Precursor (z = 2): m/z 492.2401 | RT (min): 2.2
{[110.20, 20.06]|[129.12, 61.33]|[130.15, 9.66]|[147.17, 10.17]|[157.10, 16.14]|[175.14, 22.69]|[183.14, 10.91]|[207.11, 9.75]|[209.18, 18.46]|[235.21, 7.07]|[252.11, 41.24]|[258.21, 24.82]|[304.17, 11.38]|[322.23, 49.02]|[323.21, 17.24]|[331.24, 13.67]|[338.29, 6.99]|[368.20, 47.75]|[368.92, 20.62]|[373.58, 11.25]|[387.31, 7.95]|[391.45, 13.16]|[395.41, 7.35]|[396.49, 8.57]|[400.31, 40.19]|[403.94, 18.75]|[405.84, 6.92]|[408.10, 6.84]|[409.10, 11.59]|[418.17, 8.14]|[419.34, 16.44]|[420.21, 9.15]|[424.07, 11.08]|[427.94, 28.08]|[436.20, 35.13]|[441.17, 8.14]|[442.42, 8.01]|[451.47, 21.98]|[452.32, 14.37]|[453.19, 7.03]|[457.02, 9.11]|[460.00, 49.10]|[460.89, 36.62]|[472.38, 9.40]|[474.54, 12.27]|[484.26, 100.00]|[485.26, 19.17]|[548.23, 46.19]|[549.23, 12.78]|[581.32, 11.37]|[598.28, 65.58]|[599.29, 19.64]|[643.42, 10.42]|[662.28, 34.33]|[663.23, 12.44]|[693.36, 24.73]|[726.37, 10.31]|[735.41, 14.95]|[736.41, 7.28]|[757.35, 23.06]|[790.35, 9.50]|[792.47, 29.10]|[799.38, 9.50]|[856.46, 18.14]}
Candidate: LAHNPEM[Oxidation]R (almost certain)
Formula: C40H66N14O13S | Intensity explained: 24% | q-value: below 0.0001 | Protein's organism: Escherichia coli | Measured neutral mass: 982.466 Da | Order taken from the database: L1-A2, P5-M7
Ion assignments:
- b3 or y2, 322.23
- y4, 548.23
- y6 2+, 400.31
- b4, 436.20
- y5, 662.28
- y1, 175.14
- imm(H), 110.20
- a2 or y1-H2O, 157.10
- y4 M+1, 549.23
- y5 M+1, 663.23
- b3-H2O or y2-H2O, 304.17
- y6, 799.38
- b4-H2O, 418.17

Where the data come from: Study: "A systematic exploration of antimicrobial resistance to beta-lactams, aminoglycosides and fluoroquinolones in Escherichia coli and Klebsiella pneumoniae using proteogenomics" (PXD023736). Taxon: Escherichia coli. Conditions of this sample: material: cell pellet; medium: Mueller-Hinton II broth; time: overnight culture. The protease here was trypsin. Data were collected with HCD fragmentation on Orbitrap Fusion Lumos. Expect fragment mass errors of up to 0.5 m/z.